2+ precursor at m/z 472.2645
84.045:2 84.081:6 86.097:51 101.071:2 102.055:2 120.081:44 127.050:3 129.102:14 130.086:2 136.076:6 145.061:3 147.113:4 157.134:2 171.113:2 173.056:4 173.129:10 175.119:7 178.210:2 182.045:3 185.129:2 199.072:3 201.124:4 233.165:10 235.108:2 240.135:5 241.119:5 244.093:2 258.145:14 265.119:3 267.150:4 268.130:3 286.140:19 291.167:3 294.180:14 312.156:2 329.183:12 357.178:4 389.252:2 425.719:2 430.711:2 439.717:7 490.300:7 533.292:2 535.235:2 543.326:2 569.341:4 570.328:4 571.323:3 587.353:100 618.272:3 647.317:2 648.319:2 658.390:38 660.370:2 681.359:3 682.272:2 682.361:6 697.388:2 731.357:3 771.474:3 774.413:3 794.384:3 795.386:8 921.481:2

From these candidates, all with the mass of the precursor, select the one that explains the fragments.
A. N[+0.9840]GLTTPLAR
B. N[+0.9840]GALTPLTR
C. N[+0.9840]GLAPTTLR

C: N[+0.9840]GLAPTTLR. Matched ions (b and y): 5 for A, 8 for B and 10 for C.

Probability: 0.99
Fragment matches: immonium L/I (86.097); a2 (145.061); LA-CO internal (157.134); GL internal (171.113); b2 (173.056); y1 (175.119); LA internal (185.129); a3 (258.145); b3-H2O (268.130); b3 (286.140); y5^2 (294.180); a4 (329.183); b4 (357.178); y3 (389.252); y4 (490.300); y5-H2O (569.341); y5-NH3 (570.328); y5-NH3 M+1 (571.323); y5 (587.353); y6 (658.390); y7 (771.474)